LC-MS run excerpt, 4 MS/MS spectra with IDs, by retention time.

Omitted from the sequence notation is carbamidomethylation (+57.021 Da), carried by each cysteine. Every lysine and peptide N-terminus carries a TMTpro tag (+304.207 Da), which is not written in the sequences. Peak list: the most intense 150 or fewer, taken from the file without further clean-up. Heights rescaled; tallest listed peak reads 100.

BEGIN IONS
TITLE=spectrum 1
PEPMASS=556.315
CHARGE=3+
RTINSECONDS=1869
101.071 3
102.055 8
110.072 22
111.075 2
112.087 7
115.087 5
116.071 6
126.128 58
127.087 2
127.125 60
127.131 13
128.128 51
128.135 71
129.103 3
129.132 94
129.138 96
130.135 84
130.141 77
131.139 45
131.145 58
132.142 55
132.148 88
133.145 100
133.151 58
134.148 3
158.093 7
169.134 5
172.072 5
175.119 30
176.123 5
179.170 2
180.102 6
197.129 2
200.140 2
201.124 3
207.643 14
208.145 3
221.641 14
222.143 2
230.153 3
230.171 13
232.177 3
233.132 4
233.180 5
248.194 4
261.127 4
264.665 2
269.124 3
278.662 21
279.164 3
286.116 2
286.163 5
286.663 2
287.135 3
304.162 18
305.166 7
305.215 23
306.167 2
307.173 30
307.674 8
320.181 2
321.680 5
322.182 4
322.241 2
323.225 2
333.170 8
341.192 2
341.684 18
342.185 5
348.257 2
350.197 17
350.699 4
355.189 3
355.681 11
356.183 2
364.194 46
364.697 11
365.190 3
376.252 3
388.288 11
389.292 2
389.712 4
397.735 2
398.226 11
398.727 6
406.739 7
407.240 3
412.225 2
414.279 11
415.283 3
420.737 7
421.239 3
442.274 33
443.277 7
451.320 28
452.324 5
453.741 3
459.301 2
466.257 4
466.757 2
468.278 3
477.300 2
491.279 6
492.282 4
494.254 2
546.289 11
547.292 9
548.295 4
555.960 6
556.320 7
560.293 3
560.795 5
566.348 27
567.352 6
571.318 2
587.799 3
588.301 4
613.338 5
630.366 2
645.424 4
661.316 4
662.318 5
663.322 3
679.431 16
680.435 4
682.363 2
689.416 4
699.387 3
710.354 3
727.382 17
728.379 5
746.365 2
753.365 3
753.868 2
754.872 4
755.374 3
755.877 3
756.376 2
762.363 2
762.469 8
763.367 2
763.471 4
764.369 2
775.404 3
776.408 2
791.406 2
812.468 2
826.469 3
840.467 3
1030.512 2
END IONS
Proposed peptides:
* HNGNIM[+15.9949]LDK with an M+1 precursor (high)
Calculated monoisotopic mass: 1664.9165 Da | Share of listed intensity explained: 76% | Residues the ladder does not order: none
What each peak is:
| m/z | ion |
|---|---|
| 451.320 | y_1 |
| 566.348 | y_2 |
| 679.431 | y_3 |
| 826.469 | y_4 |
| 442.274 | b_1 |
| 221.641 | b_1²⁺ |
| 278.662 | b_2²⁺ |
| 613.338 | b_3 |
| 307.173 | b_3²⁺ |
| 727.382 | b_4 |
| 364.194 | b_4²⁺ |
| 840.467 | b_5 |
| 420.737 | b_5²⁺ |
| 494.254 | b_6²⁺ |
| 762.469 | y_4-CH4SO |
| 710.354 | b_4-NH3 |
| 355.189 | b_4-H2O²⁺ |
| 355.681 | b_4-NH3²⁺ |
| 412.225 | b_5-NH3²⁺ |
| 414.279 | a_1 |
| 699.387 | a_4 |
| 812.468 | a_5 |
| 172.072 | internal NG |
| 233.132 | internal IM[+15.9949]-CO |
| 261.127 | internal IM[+15.9949] |
| 286.116 | internal NGN |
| 110.072 | imm H |
| 305.215 | intact tag |
| 126.128 | reporter ion |
| 127.125 | reporter ion |
| 127.131 | reporter ion |
| 128.128 | reporter ion |
| 128.135 | reporter ion |
| 129.132 | reporter ion |
| 129.138 | reporter ion |
| 130.135 | reporter ion |
| 130.141 | reporter ion |
| 131.139 | reporter ion |
| 131.145 | reporter ion |
| 132.142 | reporter ion |
| 132.148 | reporter ion |
| 133.145 | reporter ion |
| 133.151 | reporter ion |
| 134.148 | reporter ion |
| 111.075 | imm H 13C |
| 222.143 | b_1²⁺ 13C |
| 279.164 | b_2²⁺ 13C |
| 307.674 | b_3²⁺ 13C |
| 356.183 | b_4-NH3²⁺ 13C |
| 364.697 | b_4²⁺ 13C |
| 415.283 | a_1 13C |
| 421.239 | b_5²⁺ 13C |
| 443.277 | b_1 13C |
| 452.324 | y_1 13C |
| 567.352 | y_2 13C |
| 680.435 | y_3 13C |
| 728.379 | b_4 13C |
| 763.471 | y_4-CH4SO 13C |

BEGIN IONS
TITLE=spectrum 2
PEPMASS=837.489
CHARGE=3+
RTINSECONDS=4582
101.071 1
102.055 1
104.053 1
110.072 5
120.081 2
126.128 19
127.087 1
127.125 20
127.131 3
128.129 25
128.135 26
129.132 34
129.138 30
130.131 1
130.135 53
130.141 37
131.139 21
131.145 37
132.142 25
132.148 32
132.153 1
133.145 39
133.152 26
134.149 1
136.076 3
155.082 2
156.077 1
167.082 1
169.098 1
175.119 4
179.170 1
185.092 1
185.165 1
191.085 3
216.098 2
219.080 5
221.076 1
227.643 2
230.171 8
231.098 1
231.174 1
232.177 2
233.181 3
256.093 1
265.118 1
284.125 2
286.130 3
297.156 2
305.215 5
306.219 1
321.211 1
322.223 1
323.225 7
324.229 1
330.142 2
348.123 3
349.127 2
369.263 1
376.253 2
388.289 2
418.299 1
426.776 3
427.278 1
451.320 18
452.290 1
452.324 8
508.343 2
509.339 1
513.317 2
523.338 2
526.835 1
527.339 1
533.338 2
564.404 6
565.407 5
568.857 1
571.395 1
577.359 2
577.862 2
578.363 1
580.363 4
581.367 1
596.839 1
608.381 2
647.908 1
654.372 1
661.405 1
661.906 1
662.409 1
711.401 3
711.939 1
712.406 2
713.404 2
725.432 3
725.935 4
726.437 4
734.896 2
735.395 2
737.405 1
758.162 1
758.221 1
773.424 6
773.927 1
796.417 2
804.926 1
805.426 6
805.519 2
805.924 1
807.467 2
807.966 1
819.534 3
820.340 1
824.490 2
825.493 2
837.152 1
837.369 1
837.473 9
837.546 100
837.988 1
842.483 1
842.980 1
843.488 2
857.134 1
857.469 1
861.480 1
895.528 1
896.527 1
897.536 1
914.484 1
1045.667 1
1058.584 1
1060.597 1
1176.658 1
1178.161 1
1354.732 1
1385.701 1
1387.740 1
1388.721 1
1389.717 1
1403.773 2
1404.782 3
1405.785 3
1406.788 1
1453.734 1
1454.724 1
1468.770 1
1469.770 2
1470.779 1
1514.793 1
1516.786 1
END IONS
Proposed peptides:
* KDLSTPAQYALMEK with an M+3 precursor (high)
Calculated monoisotopic mass: 2506.4287 Da | Share of listed intensity explained: 66% | Protein match: Ras-related protein Rab-34 (RAB34, Q9BZG1) | Residues the ladder does not order: L3-S4, P6-A7
What each peak is:
| m/z | ion |
|---|---|
| 451.320 | y_1 |
| 580.363 | y_2 |
| 711.401 | y_3 |
| 824.490 | y_4 |
| 895.528 | y_5 |
| 1058.584 | y_6 |
| 1354.732 | y_9 |
| 369.263 | b_1²⁺ |
| 426.776 | b_2²⁺ |
| 526.835 | b_4²⁺ |
| 577.359 | b_5²⁺ |
| 661.405 | b_7²⁺ |
| 725.432 | b_8²⁺ |
| 842.483 | b_10²⁺ |
| 807.467 | y_4-NH3 |
| 297.156 | internal PAQ |
| 101.071 | imm Q |
| 102.055 | imm E |
| 104.053 | imm M |
| 136.076 | imm Y |
| 305.215 | intact tag |
| 126.128 | reporter ion |
| 127.125 | reporter ion |
| 127.131 | reporter ion |
| 128.129 | reporter ion |
| 128.135 | reporter ion |
| 129.132 | reporter ion |
| 129.138 | reporter ion |
| 130.131 | reporter ion |
| 130.135 | reporter ion |
| 130.141 | reporter ion |
| 131.139 | reporter ion |
| 131.145 | reporter ion |
| 132.142 | reporter ion |
| 132.148 | reporter ion |
| 132.153 | reporter ion |
| 133.145 | reporter ion |
| 133.152 | reporter ion |
| 134.149 | reporter ion |
| 306.219 | intact tag 13C |
| 427.278 | b_2²⁺ 13C |
| 452.324 | y_1 13C |
| 527.339 | b_4²⁺ 13C |
| 577.862 | b_5²⁺ 13C |
| 578.363 | b_5²⁺ 13C2 |
| 581.367 | y_2 13C |
| 661.906 | b_7²⁺ 13C |
| 662.409 | b_7²⁺ 13C2 |
| 712.406 | y_3 13C |
| 713.404 | y_3 13C2 |
| 725.935 | b_8²⁺ 13C |
| 726.437 | b_8²⁺ 13C2 |
| 825.493 | y_4 13C |
| 842.980 | b_10²⁺ 13C |
| 843.488 | b_10²⁺ 13C2 |
| 896.527 | y_5 13C |
| 897.536 | y_5 13C2 |

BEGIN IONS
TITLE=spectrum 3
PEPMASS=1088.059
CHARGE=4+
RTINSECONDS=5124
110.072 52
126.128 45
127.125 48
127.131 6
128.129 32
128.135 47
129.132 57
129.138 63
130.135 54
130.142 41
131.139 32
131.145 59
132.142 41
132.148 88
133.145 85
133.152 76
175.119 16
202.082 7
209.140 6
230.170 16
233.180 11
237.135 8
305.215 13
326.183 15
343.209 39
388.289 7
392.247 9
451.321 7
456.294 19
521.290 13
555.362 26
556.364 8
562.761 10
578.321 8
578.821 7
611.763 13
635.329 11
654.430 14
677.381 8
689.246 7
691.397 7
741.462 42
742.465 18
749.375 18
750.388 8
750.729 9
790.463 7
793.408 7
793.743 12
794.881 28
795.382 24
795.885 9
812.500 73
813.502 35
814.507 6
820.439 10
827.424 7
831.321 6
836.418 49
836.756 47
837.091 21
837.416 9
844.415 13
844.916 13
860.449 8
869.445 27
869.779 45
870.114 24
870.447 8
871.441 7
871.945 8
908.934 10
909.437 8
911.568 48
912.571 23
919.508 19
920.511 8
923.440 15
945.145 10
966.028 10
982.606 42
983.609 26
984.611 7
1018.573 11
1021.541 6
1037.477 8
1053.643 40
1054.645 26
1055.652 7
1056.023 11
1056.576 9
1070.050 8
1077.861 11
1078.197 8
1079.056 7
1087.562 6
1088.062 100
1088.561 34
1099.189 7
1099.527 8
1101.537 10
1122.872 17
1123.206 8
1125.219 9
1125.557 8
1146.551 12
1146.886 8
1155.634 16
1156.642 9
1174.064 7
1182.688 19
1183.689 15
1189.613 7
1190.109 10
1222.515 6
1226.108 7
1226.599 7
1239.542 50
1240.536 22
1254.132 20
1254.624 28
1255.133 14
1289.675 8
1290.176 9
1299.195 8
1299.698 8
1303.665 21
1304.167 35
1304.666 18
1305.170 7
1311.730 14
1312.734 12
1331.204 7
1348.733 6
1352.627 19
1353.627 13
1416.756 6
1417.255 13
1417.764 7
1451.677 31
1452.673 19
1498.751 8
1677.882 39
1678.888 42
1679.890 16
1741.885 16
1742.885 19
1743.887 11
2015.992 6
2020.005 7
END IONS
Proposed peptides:
* SENNSSNSDIVHVEKEEVPEGM[+15.9949]EEAAVASVVLPAR with an M+2 precursor (high)
Calculated monoisotopic mass: 4346.1833 Da | Share of listed intensity explained: 74% | Protein match: Bcl-2-like protein 13 (BCL2L13, Q9BXK5) | Residues the ladder does not order: S8-D9, V11-H12, P19-M22, P33-A34
What each peak is:
| m/z | ion |
|---|---|
| 175.119 | y_1 |
| 343.209 | y_3 |
| 456.294 | y_4 |
| 555.362 | y_5 |
| 654.430 | y_6 |
| 741.462 | y_7 |
| 812.500 | y_8 |
| 911.568 | y_9 |
| 982.606 | y_10 |
| 1053.643 | y_11 |
| 1182.688 | y_12 |
| 1311.730 | y_13 |
| 1741.885 | y_17 |
| 392.247 | b_1 |
| 521.290 | b_2 |
| 635.329 | b_3 |
| 749.375 | b_4 |
| 923.440 | b_6 |
| 1037.477 | b_7 |
| 1239.542 | b_9 |
| 1352.627 | b_10 |
| 794.881 | b_12²⁺ |
| 844.415 | b_13²⁺ |
| 908.934 | b_14²⁺ |
| 750.388 | b_15³⁺ |
| 1189.613 | b_16²⁺ |
| 793.408 | b_16³⁺ |
| 1254.132 | b_17²⁺ |
| 1303.665 | b_18²⁺ |
| 869.445 | b_18³⁺ |
| 326.183 | y_3-NH3 |
| 1498.751 | y_15-NH3 |
| 1677.882 | y_17-CH4SO |
| 1222.515 | b_9-NH3 |
| 202.082 | internal NS |
| 209.140 | internal VH-CO |
| 237.135 | internal VH |
| 689.246 | internal PEGM[+15.9949]EE |
| 691.397 | internal EKE |
| 790.463 | internal VEKE |
| 820.439 | internal EKEE |
| 110.072 | imm H |
| 305.215 | intact tag |
| 126.128 | reporter ion |
| 127.125 | reporter ion |
| 127.131 | reporter ion |
| 128.129 | reporter ion |
| 128.135 | reporter ion |
| 129.132 | reporter ion |
| 129.138 | reporter ion |
| 130.135 | reporter ion |
| 130.142 | reporter ion |
| 131.139 | reporter ion |
| 131.145 | reporter ion |
| 132.142 | reporter ion |
| 132.148 | reporter ion |
| 133.145 | reporter ion |
| 133.152 | reporter ion |
| 556.364 | y_5 13C |
| 742.465 | y_7 13C |
| 750.729 | b_15³⁺ 13C |
| 793.743 | b_16³⁺ 13C |
| 795.382 | b_12²⁺ 13C |
| 795.885 | b_12²⁺ 13C2 |
| 813.502 | y_8 13C |
| 814.507 | y_8 13C2 |
| 844.916 | b_13²⁺ 13C |
| 869.779 | b_18³⁺ 13C |
| 870.114 | b_18³⁺ 13C2 |
| 870.447 | b_18³⁺ 13C3 |
| 909.437 | b_14²⁺ 13C |
| 912.571 | y_9 13C |
| 983.609 | y_10 13C |
| 984.611 | y_10 13C2 |
| 1054.645 | y_11 13C |
| 1055.652 | y_11 13C2 |
| 1183.689 | y_12 13C |
| 1190.109 | b_16²⁺ 13C |
| 1240.536 | b_9 13C |
| 1254.624 | b_17²⁺ 13C |
| 1255.133 | b_17²⁺ 13C2 |
| 1304.167 | b_18²⁺ 13C |
| 1304.666 | b_18²⁺ 13C2 |
| 1305.170 | b_18²⁺ 13C3 |
| 1312.734 | y_13 13C |
| 1353.627 | b_10 13C |
| 1678.888 | y_17-CH4SO 13C |
| 1679.890 | y_17-CH4SO 13C2 |
| 1742.885 | y_17 13C |
| 1743.887 | y_17 13C2 |

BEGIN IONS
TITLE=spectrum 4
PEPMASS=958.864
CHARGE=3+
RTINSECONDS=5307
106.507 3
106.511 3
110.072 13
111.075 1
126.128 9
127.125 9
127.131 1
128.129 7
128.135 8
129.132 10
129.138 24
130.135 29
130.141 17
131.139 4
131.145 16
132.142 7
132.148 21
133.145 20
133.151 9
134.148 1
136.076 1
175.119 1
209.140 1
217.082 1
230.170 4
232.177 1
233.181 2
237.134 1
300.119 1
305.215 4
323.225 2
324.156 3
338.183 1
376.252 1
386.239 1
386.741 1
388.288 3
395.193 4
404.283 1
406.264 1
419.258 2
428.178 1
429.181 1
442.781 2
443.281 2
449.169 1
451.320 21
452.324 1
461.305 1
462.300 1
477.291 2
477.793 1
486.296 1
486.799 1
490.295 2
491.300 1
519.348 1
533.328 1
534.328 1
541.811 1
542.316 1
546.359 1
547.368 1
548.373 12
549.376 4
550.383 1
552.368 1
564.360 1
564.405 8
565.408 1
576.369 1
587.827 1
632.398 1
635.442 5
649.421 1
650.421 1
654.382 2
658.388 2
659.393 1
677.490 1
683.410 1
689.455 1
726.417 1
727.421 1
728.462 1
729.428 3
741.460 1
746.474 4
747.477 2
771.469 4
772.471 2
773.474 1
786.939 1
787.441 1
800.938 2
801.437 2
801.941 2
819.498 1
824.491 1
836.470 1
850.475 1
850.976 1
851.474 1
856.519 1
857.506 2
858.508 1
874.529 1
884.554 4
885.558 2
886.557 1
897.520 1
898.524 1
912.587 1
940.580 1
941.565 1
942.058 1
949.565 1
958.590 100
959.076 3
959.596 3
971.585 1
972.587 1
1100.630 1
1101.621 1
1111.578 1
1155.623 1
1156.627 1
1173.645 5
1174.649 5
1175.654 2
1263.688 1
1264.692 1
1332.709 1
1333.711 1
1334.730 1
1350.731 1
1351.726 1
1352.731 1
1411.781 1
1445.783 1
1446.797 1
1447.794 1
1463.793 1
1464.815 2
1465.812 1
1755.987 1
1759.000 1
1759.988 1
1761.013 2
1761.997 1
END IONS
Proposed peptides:
* NAPALISEYSLHVPSDQPTPK with an M+2 precursor (high)
Calculated monoisotopic mass: 2871.5628 Da | Share of listed intensity explained: 62% | Protein match: Inositol 1,4,5-trisphosphate receptor-interacting protein (ITPRIP, Q8IWB1) | Residues the ladder does not order: P3-A4, L11-H12, P14-D16
What each peak is:
| m/z | ion |
|---|---|
| 451.320 | y_1 |
| 548.373 | y_2 |
| 649.421 | y_3 |
| 746.474 | y_4 |
| 874.529 | y_5 |
| 1173.645 | y_8 |
| 419.258 | b_1 |
| 490.295 | b_2 |
| 658.388 | b_4 |
| 771.469 | b_5 |
| 884.554 | b_6 |
| 971.585 | b_7 |
| 1100.630 | b_8 |
| 1263.688 | b_9 |
| 1350.731 | b_10 |
| 800.938 | b_12²⁺ |
| 850.475 | b_13²⁺ |
| 632.398 | y_3-NH3 |
| 728.462 | y_4-H2O |
| 856.519 | y_5-H2O |
| 857.506 | y_5-NH3 |
| 1332.709 | b_10-H2O |
| 462.300 | a_2 |
| 209.140 | internal HV-CO |
| 217.082 | internal SE |
| 237.134 | internal HV |
| 300.119 | internal PSD |
| 338.183 | internal SLH |
| 428.178 | internal PSDQ |
| 110.072 | imm H |
| 136.076 | imm Y |
| 305.215 | intact tag |
| 126.128 | reporter ion |
| 127.125 | reporter ion |
| 127.131 | reporter ion |
| 128.129 | reporter ion |
| 128.135 | reporter ion |
| 129.132 | reporter ion |
| 129.138 | reporter ion |
| 130.135 | reporter ion |
| 130.141 | reporter ion |
| 131.139 | reporter ion |
| 131.145 | reporter ion |
| 132.142 | reporter ion |
| 132.148 | reporter ion |
| 133.145 | reporter ion |
| 133.151 | reporter ion |
| 134.148 | reporter ion |
| 111.075 | imm H 13C |
| 429.181 | internal PSDQ 13C |
| 452.324 | y_1 13C |
| 491.300 | b_2 13C |
| 549.376 | y_2 13C |
| 550.383 | y_2 13C2 |
| 650.421 | y_3 13C |
| 659.393 | b_4 13C |
| 747.477 | y_4 13C |
| 772.471 | b_5 13C |
| 773.474 | b_5 13C2 |
| 801.437 | b_12²⁺ 13C |
| 801.941 | b_12²⁺ 13C2 |
| 850.976 | b_13²⁺ 13C |
| 851.474 | b_13²⁺ 13C2 |
| 858.508 | y_5-NH3 13C |
| 885.558 | b_6 13C |
| 886.557 | b_6 13C2 |
| 972.587 | b_7 13C |
| 1174.649 | y_8 13C |
| 1175.654 | y_8 13C2 |
| 1264.692 | b_9 13C |
| 1333.711 | b_10-H2O 13C |
| 1351.726 | b_10 13C |
| 1352.731 | b_10 13C2 |

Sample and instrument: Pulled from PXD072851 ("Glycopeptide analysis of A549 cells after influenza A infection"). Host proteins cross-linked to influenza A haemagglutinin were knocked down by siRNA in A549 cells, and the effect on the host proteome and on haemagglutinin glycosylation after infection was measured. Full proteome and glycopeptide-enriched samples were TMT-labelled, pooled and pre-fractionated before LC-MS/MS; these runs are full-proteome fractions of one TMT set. Sample conditions: organism: Homo sapiens; influenza A virus; strain: A549; material: cells; fraction: F13. Enzyme used for proteolysis: trypsin. Spectra were acquired by HCD fragmentation.